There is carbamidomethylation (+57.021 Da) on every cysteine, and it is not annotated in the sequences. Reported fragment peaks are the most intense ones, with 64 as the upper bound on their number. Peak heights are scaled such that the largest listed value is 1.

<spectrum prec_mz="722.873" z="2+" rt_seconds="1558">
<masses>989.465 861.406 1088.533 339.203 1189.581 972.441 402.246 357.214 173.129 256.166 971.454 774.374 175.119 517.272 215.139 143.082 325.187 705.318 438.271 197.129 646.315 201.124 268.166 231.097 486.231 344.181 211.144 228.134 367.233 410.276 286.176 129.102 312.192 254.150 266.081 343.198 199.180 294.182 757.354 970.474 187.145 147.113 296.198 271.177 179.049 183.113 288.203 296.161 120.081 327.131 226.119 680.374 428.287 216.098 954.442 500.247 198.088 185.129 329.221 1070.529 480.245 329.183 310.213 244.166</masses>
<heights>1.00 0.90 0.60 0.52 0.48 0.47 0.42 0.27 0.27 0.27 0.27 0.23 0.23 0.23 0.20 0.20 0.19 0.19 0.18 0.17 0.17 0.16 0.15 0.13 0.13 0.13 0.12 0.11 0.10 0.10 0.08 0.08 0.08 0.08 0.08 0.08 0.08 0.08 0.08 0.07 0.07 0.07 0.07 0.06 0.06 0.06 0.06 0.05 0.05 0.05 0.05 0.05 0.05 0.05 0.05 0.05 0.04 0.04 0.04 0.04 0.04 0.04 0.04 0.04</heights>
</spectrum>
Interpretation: AALTVQSQEDNLR
ID confidence: 99%
Other candidates: n/a
Elemental formula: C59H101N19O23
Monoisotopic mass: 1443.7318 Da
Explained intensity: 79%
Protein match: Leukotriene A-4 hydrolase (LTA4H, P09960)
Measured neutral mass: 1443.731 Da
Identified fragments: 143.082: b2 | 173.129: internal-TV-CO | 175.119: y1 | 183.113: internal-TV-H2O | 185.129: internal-AL | 187.145: internal-LT-CO | 197.129: internal-LT-H2O | 198.088: internal-QS-H2O | 201.124: internal-TV | 215.139: internal-LT | 216.098: internal-QS | 228.134: internal-VQ | 256.166: b3 | 268.166: internal-ALT-H2O | 271.177: y2-NH3 | 286.176: internal-ALT | 288.203: y2 | 329.183: internal-TVQ | 329.221: a4 | 339.203: b4-H2O | 357.214: b4 | 402.246: y3 | 438.271: b5-H2O | 486.231: y8-H2O 2+ | 500.247: y4-NH3 | 517.272: y4 | 646.315: y5 | 757.354: y6-NH3 | 774.374: y6 | 861.406: y7 | 971.454: y8-H2O | 972.441: y8-NH3 | 989.465: y8 | 1070.529: y9-H2O | 1088.533: y9 | 1189.581: y10

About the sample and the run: Sample origin: Homo sapiens. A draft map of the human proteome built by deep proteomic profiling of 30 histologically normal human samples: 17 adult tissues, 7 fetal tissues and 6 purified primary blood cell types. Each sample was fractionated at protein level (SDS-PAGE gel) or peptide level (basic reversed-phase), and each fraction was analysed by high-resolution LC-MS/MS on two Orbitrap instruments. The spectra were recorded with HCD fragmentation.